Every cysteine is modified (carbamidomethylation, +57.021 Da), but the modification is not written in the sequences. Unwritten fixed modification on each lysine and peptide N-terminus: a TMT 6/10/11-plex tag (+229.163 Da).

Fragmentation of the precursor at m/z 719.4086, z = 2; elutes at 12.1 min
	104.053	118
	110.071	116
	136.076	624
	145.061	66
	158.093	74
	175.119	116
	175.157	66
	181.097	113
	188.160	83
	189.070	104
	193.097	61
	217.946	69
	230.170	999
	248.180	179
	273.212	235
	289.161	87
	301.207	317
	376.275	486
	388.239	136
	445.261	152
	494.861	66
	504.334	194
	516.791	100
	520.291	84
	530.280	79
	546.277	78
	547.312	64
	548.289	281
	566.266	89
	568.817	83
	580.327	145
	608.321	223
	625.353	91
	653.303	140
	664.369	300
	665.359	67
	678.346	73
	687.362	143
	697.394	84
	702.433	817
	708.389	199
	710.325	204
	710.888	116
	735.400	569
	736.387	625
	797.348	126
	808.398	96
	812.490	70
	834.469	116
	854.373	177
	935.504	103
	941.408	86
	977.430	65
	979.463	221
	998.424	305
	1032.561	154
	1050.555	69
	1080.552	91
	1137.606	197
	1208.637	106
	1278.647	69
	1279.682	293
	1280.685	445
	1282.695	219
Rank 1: ASGYQPTQK, 0.99
Modified residues: only the fixed ones; Molecular formula: C58[13C]8H106N14[15N]2O19; Bonds covered: 7 of 8; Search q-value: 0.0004; Protein match: Heparin binding growth factor (HDGF, A0A8V1AE27); Position in protein: 205-213; Order not shown by the fragments: P6-T7
Marked peaks: 136.076 (immonium Y), 230.170 (tag ion), 273.212 (a1), 301.207 (b1), 376.275 (y1), 388.239 (b2), 445.261 (b3), 504.334 (y2), 516.791 (y7-H2O 2+), 580.327 (a4), 608.321 (b4), 702.433 (y4), 708.389 (a5), 710.888 (precursor-NH3 2+), 736.387 (b5), 812.490 (y5-H2O), 1032.561 (y7-H2O), 1137.606 (y8)

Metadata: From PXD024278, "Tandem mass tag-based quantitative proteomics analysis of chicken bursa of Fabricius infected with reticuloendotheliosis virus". Organism: Gallus gallus. Recorded for this sample: strain: specific-pathogen-free chicken; material: bursa of Fabricius; fraction: 5. The proteins underwent trypsin digestion. Fragment spectra were generated by HCD and measured on Q Exactive Plus.